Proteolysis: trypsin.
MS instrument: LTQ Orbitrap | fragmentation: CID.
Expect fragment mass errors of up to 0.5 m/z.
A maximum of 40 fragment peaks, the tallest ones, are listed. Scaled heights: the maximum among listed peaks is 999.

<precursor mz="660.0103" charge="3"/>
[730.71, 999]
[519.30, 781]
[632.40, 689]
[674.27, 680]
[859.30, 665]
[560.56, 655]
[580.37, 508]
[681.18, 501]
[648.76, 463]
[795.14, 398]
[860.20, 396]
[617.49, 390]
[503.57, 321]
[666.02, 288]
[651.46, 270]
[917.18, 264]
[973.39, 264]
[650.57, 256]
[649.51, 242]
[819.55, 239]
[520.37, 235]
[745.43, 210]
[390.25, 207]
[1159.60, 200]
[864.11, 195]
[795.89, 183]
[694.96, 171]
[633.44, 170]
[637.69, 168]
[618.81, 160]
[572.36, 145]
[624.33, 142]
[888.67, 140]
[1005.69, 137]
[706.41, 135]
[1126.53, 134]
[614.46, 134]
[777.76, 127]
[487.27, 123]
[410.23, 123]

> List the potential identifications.
1. AHQAAAVGLWNNIIEQDK (99%)

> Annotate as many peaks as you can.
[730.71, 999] [b14++]
[519.30, 781] [y4]
[632.40, 689] [y5]
[674.27, 680] [b13++]
[859.30, 665] [b16++ or y7]
[560.56, 655] [b11++]
[580.37, 508] [y9++]
[681.18, 501] [?]
[648.76, 463] [?]
[795.14, 398] [b15++]
[860.20, 396] [?]
[617.49, 390] [b12++]
[503.57, 321] [b10++]
[666.02, 288] [?]
[651.46, 270] [?]
[917.18, 264] [?]
[973.39, 264] [y8]
[650.57, 256] [?]
[649.51, 242] [b7]
[819.55, 239] [b9]
[520.37, 235] [y4 M+1]
[745.43, 210] [y6]
[390.25, 207] [y3]
[1159.60, 200] [y9]
[864.11, 195] [?]
[795.89, 183] [?]
[694.96, 171] [?]
[633.44, 170] [y5 M+1]
[637.69, 168] [?]
[618.81, 160] [?]
[572.36, 145] [?]
[624.33, 142] [?]
[888.67, 140] [?]
[1005.69, 137] [b10]
[706.41, 135] [b8]
[1126.53, 134] [?]
[614.46, 134] [?]
[777.76, 127] [?]
[487.27, 123] [y8++]
[410.23, 123] [b9++]

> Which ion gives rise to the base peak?
The ion at m/z 730.71 is b14++, corresponding to the first 14 residues (AHQAAAVGLWNNII), charge 2+.